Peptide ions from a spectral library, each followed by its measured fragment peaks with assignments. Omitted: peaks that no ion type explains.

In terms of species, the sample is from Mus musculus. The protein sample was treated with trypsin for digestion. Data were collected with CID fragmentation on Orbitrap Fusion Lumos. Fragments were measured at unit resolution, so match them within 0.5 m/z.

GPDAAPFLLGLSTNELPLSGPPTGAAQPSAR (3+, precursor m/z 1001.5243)
412.3[0.12] <b5>
430.4[0.52] <y4>
431.4[0.14] <y4 iso1>
527.1[0.65] <y11++ or b11++>
555.7[0.13] <y12++>
558.3[0.14] <y5>
599.2[0.11] <y13++>
629.5[0.14] <y6>
704.1[1.00] <y15++>
757.5[0.14] <y8>
760.8[0.22] <y16++>
769.6[0.13] <b8>
847.9[0.11] <b17++>
882.6[0.48] <b9>
883.6[0.27] <b9 iso1>
904.4[0.17] <b18++>
933.0[0.18] <y19++>
955.7[0.16] <y10>
976.2[0.29] <y20++ or b20++>
1052.8[0.90] <b11 or y11>
1061.5[0.74] <y22++>
1109.8[0.33] <y12>
1110.7[0.23] <y12 iso1>
1118.0[0.20] <y23++>
1196.9[0.16] <y13>
1197.7[0.12] <y13 iso1>
1406.9[0.25] <y15>
1408.0[0.15] <y15 iso1>
1484.0[0.13] <b15>
1485.0[0.13] <b15 iso1>
1597.1[0.55] <b16>
Confidence in the match: 0.99

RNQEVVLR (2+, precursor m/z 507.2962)
175.2[0.10] <y1>
271.2[0.08] <b2>
288.3[0.04] <y2>
399.3[0.05] <b3>
486.4[0.15] <y4>
487.3[0.04] <y4 iso1>
498.8[1.00] <parent-H2O++>
528.4[0.14] <b4>
615.5[0.04] <y5>
627.4[0.11] <b5>
698.5[0.06] <a6>
709.5[0.05] <b6-NH3>
726.5[0.18] <b6>
727.4[0.04] <b6 iso1>
743.5[0.04] <y6>
811.6[0.09] <a7>
822.6[0.05] <b7-NH3>
839.7[0.24] <b7>
840.7[0.08] <b7 iso1>
857.6[0.10] <y7>
Confidence in the match: 0.99